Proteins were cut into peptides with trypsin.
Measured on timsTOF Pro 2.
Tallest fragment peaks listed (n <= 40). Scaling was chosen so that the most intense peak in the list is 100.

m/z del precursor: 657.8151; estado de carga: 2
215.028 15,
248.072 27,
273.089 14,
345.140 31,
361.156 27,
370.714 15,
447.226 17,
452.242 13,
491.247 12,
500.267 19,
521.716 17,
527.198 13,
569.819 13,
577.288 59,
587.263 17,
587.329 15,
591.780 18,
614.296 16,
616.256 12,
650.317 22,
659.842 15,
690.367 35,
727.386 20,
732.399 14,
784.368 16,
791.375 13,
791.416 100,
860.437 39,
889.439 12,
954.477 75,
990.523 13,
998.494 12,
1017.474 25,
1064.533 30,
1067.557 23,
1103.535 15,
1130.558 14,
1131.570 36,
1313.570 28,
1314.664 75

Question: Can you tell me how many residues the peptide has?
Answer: It has 11 residues.

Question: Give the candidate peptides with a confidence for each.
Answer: SC(cam)LYTISN(deam)DIK
Confidence: 90%
Not ruled out: none

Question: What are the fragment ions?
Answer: {"577.288": "y5", "690.367": "y6", "791.416": "y7", "954.477": "y8", "1067.557": "y9", "614.296": "y10^2", "248.072": "b2", "361.156": "b3"}

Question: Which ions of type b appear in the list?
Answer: b2 and b3.

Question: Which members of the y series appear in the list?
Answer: y5, y6, y7, y8, y9 and y10.